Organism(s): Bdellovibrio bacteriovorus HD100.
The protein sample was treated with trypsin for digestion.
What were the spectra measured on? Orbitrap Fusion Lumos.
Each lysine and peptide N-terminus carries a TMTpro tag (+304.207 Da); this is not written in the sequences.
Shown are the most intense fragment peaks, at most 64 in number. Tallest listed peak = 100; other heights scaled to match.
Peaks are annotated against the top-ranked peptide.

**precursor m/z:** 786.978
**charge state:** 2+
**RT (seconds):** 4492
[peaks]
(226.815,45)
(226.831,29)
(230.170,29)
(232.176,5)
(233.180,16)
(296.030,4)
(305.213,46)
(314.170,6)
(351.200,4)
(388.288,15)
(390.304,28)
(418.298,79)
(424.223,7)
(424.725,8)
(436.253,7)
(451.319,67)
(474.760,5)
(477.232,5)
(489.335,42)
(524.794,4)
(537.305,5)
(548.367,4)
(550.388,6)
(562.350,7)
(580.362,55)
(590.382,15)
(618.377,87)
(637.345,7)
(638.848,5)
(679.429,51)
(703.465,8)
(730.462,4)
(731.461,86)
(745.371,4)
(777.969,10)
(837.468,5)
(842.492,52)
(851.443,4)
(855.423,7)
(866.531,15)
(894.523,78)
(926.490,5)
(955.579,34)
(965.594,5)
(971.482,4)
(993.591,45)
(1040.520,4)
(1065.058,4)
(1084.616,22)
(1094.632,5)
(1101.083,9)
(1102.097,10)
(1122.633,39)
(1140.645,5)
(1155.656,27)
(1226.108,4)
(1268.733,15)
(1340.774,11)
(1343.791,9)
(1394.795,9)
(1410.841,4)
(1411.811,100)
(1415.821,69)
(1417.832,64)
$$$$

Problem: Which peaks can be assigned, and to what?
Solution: y1 +K at 451.319 | y2 +E at 580.362 | y3 +V at 679.429 | y4 +Y at 842.492 | y5 +L at 955.579 | y6 +E at 1084.616 | y7 +A at 1155.656 | b1 +L at 418.298 | b2 +A at 489.335 | b3 +E at 618.377 | b4 +L at 731.461 | b5 +Y at 894.523 | b6 +V at 993.591 | b7 +E at 1122.633 | y2-H2O at 562.350 | a1 at 390.304 | a3 at 590.382 | a4 at 703.465 | a5 at 866.531 | a6 at 965.594 | a7 at 1094.632 | parent-H2O++ at 777.969 | int(AEL) at 314.170 | int(AELY) at 477.232 | whole tag at 305.213

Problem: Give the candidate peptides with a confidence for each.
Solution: LAELYVEK (almost certain)

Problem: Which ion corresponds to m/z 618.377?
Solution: It is b3 at m/z 618.377: the first 3 residues (LAE), charge 1+.

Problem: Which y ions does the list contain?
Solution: y1, y2, y3, y4, y5, y6 and y7.

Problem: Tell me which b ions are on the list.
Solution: b1, b2, b3, b4, b5, b6 and b7.

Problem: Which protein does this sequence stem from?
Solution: Adventurous gliding motility protein U (AZI87_10550, A0A162H3Q8), residues 139 to 146; number of other genes with the same peptide: 3.